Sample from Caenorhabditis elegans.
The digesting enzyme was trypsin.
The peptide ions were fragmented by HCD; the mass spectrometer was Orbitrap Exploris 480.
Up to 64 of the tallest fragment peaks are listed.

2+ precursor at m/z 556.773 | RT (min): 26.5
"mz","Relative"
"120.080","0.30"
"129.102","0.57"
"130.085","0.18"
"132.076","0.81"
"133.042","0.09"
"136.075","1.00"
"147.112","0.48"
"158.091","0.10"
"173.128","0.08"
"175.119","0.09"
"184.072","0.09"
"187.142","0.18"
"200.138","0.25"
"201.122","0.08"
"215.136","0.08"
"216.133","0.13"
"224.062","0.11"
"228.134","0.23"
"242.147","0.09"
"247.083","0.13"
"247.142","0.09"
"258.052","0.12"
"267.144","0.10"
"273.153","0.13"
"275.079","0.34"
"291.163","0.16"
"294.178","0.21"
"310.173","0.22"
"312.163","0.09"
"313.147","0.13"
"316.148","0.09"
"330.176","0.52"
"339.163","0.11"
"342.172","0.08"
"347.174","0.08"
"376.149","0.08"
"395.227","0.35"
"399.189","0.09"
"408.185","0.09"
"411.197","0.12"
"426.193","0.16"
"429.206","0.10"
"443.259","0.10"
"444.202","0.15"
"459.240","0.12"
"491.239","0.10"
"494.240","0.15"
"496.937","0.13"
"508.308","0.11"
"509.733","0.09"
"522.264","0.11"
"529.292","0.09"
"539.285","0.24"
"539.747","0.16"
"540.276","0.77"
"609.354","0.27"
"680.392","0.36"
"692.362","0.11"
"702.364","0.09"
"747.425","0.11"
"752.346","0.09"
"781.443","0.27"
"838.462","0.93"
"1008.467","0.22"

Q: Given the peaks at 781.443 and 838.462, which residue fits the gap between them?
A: The observed gap, 57.019, agrees with the residue mass of glycine (G), 57.021.

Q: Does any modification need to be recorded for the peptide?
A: Yes, it is modified: carbamidomethylation on C2.

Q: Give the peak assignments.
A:
ion	m/z
y1	147.11
y2	294.18
y3	395.23
y4	508.31
y5	609.35
y6	680.39
y7	781.44
y8	838.46
b2	275.08
y1-H2O	129.10
y1-NH3	130.09
y9-NH3++	491.24
b2-NH3	258.05
a2	247.08
Imm-F	120.08
Imm-C(cam)	133.04

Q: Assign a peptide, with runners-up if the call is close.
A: NC[Carbamidomethyl]GTATITFK (0.99)